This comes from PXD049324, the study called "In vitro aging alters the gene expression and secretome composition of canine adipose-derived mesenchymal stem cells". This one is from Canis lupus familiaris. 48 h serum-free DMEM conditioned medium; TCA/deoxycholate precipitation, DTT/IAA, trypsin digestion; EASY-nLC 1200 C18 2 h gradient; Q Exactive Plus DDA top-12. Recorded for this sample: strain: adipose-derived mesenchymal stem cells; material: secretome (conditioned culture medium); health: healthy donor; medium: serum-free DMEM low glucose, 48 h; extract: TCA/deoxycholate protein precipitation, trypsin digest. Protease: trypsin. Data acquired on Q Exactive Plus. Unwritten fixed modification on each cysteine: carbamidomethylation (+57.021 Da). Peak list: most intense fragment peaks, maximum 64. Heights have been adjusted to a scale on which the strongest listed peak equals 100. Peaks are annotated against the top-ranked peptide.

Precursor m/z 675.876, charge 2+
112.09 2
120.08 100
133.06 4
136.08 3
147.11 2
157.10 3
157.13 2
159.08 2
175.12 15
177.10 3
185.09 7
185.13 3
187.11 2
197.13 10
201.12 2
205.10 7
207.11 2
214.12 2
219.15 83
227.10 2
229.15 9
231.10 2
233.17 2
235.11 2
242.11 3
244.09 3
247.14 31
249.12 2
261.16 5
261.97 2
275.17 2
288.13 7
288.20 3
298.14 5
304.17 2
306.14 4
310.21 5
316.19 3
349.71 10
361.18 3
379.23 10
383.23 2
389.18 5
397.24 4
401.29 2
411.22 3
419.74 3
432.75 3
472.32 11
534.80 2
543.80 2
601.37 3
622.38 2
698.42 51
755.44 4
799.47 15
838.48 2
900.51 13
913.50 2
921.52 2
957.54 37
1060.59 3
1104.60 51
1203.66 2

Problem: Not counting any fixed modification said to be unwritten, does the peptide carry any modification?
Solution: Modifications to report: none.

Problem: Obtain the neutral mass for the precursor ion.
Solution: It comes to 1349.737 Da, via (m/z − 1.00728) × 2.

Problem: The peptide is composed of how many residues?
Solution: 12 residues in total.

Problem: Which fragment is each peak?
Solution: imm R-NH3 = 112.09 | imm F = 120.08 | int AI-CO = 157.13 | int GT = 159.08 | y1+ = 175.12 | int FG-CO = 177.10 | int AI = 185.13 | int FG = 205.10 | a2+ = 219.15 | int PE = 227.10 | b2+ = 247.14 | int FGT-H2O = 288.13 | y2+ = 288.20 | int PEA = 298.14 | int VFG = 304.17 | int FGT = 306.14 | y6++ = 349.71 | y3+ = 401.29 | int PEAI = 411.22 | y4+ = 472.32 | y10-H2O++ = 543.80 | y5+ = 601.37 | y6+ = 698.42 | y7+ = 799.47 | y8+ = 900.51 | y9+ = 957.54 | y10+ = 1104.60 | y11+ = 1203.66

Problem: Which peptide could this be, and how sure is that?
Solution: FVFGTTPEAILR
Conf.: firm, 99%

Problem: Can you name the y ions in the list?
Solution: y1, y2, y3, y4, y5, y6, y7, y8, y9, y10 and y11.

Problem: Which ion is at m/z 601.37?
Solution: The peak at m/z 601.37 is y5+: the last 5 residues (EAILR), charge 1+.

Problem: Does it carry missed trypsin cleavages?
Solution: Zero missed sites.

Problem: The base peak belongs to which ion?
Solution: Ion: imm F. m/z: 120.08. Corresponds to the immonium ion of phenylalanine.